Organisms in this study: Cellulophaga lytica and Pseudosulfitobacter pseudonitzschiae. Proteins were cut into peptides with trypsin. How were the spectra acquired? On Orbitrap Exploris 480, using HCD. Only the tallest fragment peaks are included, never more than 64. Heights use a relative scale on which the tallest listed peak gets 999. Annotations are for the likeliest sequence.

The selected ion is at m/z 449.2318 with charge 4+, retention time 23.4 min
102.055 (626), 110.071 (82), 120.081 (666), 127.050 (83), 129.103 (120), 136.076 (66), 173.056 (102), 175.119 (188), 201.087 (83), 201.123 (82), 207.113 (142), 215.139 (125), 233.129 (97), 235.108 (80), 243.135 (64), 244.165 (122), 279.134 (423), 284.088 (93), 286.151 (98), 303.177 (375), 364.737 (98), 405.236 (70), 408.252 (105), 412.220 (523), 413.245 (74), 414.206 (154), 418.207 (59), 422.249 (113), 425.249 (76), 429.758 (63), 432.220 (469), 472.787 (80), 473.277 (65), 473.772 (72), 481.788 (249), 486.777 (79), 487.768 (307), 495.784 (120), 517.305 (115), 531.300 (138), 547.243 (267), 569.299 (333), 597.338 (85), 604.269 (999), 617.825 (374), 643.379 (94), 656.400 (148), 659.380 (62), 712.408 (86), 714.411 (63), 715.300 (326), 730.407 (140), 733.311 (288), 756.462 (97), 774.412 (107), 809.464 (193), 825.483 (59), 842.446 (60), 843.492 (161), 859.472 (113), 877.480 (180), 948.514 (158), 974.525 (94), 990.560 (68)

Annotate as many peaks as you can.
y5 (604.27); imm(F) (120.08); imm(E) (102.06); y3 (432.22); y2 (303.18); y6-18 (715.30); y6 (733.31); y4 (547.24); y1 (175.12); b8 (843.49); y3-18 (414.21); internal SF-28 (207.11); b10^2+ (531.30); b9^2+ (495.78); b8^2+ (422.25); internal GD (173.06); y2-17 (286.15); b7 (756.46); b6 (643.38); internal AE (201.09); internal SI (201.12); internal SF (235.11); b9-18^2+ (486.78); b4-18 (425.25); b8-18^2+ (413.25); b9 (990.56); b8-18 (825.48)

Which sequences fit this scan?
KGKESIISFAEGDEQR
Confidence in the match: 0.99

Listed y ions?
y1, y2, y3, y4, y5 and y6.

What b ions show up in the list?
b6, b7, b8, b9 and b10.